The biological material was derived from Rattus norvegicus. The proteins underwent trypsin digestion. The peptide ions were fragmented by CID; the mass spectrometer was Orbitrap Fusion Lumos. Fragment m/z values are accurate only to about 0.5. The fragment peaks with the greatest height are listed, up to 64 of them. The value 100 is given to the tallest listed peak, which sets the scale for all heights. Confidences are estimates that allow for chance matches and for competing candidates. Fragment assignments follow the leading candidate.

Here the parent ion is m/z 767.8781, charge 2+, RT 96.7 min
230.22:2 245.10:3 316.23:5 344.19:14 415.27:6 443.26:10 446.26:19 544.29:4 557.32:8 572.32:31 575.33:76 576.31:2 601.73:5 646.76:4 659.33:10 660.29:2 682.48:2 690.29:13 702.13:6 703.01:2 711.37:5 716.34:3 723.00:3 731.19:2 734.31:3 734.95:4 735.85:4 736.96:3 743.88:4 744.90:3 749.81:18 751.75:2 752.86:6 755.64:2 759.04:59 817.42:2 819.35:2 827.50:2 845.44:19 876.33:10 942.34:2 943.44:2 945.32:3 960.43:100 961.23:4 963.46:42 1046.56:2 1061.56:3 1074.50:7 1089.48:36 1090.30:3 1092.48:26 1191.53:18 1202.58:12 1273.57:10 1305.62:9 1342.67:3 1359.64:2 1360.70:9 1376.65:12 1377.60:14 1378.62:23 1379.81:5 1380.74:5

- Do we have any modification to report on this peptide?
  Yes. To be listed: a TMT 6/10/11-plex tag on the N-terminus.

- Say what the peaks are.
  y2-NH3 245.10
b1 344.19
a2 415.27
b2 443.26
y4 446.26
a3 544.29
y5-H2O 557.32
b3 572.32
y5 575.33
y5 isotope 576.31
b4 659.33
b4 isotope 660.29
y6 690.29
b5 716.34
prec-H2O^2+ 759.04
a6 817.42
y7 819.35
b6-H2O 827.50
b6 845.44
y8 876.33
b7-H2O 942.34
y9-H2O 945.32
b7 960.43
b7 isotope 961.23
y9 963.46
a8 1061.56
y10-H2O 1074.50
b8 1089.48
b8 isotope 1090.30
y10 1092.48
y11 1191.53
b9 1202.58
b10 1273.57
b11-H2O 1342.67
b11 1360.70

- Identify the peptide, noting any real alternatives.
  1. [+229.1629]-NVESGEDELASR [99%]

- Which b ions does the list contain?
  b1, b2, b3, b4, b5, b6, b7, b8, b9, b10 and b11.